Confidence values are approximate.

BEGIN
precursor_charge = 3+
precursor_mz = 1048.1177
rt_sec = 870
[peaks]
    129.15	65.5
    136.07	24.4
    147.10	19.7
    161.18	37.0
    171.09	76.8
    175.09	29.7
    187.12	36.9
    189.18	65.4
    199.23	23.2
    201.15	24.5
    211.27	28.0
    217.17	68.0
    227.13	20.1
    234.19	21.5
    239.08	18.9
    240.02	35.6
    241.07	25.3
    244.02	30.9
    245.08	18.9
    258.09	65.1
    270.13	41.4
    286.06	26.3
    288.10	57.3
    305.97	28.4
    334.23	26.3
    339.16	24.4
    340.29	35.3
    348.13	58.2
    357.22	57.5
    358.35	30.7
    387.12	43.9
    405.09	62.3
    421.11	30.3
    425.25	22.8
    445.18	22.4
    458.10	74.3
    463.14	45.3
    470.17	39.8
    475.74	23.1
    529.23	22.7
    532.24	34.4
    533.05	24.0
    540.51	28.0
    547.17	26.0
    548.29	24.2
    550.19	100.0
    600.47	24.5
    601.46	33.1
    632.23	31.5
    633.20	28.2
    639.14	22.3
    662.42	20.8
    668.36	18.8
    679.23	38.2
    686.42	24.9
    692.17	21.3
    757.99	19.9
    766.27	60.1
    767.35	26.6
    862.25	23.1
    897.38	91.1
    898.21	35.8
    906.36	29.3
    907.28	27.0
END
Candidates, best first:
- TSSEASMDAAYLDKISELDSMMSESDNSK	fairly confident, 90%
Modified residues: none | Calculated monoisotopic mass: 3141.3312 Da | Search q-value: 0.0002 | Precursor neutral mass: 3141.331 Da
Fragment matches: 136.07: Imm-Y; 147.10: y(1); 189.18: b(2); 234.19: y(2); 258.09: b(3)-H2O; 340.29: y(6)(2+); 348.13: y(3); 387.12: b(4)-H2O; 405.09: b(4); 445.18: y(4)-H2O; 458.10: b(5)-H2O; 463.14: y(4); 550.19: y(5); 679.23: y(6); 766.27: y(7); 767.35: y(7) iso1; 862.25: b(9)-H2O; 897.38: y(8); 898.21: y(8) iso1

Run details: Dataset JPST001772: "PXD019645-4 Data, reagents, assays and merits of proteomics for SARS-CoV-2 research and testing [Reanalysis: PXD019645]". The sample was digested using trypsin. Spectrometer: Orbitrap Fusion Lumos. Fragment masses are of low resolution, good to about 0.5 m/z.